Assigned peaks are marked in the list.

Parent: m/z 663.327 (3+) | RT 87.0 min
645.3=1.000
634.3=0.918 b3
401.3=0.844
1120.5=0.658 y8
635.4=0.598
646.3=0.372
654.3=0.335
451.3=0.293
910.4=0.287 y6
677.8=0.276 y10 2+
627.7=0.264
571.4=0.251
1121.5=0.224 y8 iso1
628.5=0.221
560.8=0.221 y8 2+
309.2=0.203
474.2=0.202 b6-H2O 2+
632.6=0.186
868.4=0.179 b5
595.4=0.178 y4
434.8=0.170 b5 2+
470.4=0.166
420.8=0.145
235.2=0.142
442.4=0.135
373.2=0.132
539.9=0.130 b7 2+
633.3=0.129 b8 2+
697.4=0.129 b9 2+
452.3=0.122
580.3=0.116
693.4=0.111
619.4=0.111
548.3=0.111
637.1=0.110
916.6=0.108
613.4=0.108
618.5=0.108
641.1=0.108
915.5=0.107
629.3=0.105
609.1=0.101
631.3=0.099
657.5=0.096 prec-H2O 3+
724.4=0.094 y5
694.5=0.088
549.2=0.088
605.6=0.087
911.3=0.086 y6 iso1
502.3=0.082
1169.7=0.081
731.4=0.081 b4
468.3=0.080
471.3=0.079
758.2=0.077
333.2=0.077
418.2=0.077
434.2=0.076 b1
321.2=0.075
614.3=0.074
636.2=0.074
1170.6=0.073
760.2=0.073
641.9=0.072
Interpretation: [TMTpro]-EAEPHPLWEYPC[Carbamidomethyl]R (0.99)
Modifications: a TMTpro tag on the N-terminus and carbamidomethylation on C12; Elemental formula: C84[13C]7H131N21[15N]2O25S; Share of listed intensity explained: 34%; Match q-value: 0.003; Species: Homo sapiens; Precursor neutral mass: 1986.959 Da

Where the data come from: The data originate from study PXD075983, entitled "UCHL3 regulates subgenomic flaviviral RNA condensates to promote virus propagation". The sample is from Homo sapiens. Sample details: strain: HEK293; material: streptavidin pulldown of cell lysate; extract: biotinylated proteins (BASU proximity labelling, streptavidin enrichment); mixed conditions: ZIKV sfRNA-BoxB or control RNA motif, Zika virus or mock infection. The protease here was trypsin. MS instrument: Q Exactive HF | fragmentation: CID. Low-resolution MS/MS; allow 0.5 m/z on fragment masses.